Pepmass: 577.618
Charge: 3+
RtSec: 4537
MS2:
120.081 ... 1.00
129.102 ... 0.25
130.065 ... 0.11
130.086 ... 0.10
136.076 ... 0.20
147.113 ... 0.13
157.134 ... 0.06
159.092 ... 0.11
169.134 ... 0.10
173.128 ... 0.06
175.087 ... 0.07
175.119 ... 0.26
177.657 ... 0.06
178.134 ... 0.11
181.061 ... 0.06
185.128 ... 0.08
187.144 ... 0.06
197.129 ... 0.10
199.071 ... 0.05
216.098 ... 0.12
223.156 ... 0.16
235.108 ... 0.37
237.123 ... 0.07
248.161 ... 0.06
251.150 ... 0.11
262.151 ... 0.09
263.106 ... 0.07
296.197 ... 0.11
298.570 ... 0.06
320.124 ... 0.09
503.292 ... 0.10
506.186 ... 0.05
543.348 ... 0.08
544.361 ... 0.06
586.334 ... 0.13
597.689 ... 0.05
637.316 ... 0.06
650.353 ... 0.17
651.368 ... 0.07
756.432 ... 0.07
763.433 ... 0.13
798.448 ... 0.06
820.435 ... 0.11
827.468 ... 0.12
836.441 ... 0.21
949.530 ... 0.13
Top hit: SQNNNSHLWSQFIR
Estimated confidence: highly likely, 90%
Mods: none | Bonds covered: 4 of 13 | Taxon: Proteus mirabilis
What each peak is:
F immonium	120.08
W immonium	159.09
y1+	175.12
b2-NH3+	199.07
b2+	216.10
y6+	836.44
y7+	949.53

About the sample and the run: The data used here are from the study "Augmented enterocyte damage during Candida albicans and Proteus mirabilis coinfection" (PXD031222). Organisms in this study: Candida albicans and Proteus mirabilis HI4320. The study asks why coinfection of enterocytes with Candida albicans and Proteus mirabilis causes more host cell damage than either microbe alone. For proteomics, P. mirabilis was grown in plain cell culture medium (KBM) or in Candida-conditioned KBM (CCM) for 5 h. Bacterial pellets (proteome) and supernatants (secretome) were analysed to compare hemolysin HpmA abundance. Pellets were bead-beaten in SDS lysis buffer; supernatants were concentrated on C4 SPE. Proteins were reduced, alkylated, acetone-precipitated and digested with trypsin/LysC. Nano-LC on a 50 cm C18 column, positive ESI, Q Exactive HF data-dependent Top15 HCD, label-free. The sample: strain: HI4320; medium: KBM cell culture medium; treatment: none (unconditioned medium); time: 5 h. Digestion protease: trypsin. Analysis was carried out on Q Exactive HF.